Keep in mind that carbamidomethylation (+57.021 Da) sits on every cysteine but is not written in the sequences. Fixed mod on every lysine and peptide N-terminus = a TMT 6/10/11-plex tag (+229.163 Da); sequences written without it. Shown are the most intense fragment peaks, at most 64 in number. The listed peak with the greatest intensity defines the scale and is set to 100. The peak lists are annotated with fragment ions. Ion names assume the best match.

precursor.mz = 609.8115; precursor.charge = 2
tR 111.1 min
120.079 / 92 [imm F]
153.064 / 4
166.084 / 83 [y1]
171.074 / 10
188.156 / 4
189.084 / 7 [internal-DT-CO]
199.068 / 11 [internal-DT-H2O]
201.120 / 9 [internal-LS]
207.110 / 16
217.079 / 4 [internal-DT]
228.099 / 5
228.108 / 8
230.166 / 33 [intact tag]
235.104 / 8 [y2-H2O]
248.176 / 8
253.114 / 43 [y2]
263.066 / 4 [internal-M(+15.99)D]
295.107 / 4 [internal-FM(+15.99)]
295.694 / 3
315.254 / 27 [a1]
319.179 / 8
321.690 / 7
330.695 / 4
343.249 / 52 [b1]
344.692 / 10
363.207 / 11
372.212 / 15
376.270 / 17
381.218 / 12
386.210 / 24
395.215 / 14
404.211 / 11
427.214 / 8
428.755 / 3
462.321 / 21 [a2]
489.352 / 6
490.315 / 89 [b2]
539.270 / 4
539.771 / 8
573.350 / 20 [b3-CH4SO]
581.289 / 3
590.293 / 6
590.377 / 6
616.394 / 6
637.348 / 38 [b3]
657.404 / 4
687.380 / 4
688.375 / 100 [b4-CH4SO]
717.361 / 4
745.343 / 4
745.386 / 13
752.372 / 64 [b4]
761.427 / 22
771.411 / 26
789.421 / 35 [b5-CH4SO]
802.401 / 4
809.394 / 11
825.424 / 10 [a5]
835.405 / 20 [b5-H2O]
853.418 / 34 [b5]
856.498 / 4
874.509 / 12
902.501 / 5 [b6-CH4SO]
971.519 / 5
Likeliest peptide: IFM(+15.99)DTLSF, probability 99%
Formula: C54[13C]4H88N9[15N]O16S | Mass error: -9.9 ppm | Cleavages seen: 7 of 7 | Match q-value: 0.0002 | Observed mass: 1217.608 Da | Stretches of unproven order: none

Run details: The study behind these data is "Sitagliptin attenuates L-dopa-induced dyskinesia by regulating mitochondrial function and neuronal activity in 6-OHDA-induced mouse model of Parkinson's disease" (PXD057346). The material is from Mus musculus. Sample conditions: run type: fraction series; material: striatum; mixed conditions: vehicle + L-dopa and sitagliptin + L-dopa; fraction: fraction 05. The peptides come from proteins digested with trypsin. Run on Orbitrap Exploris 240, fragmented with HCD.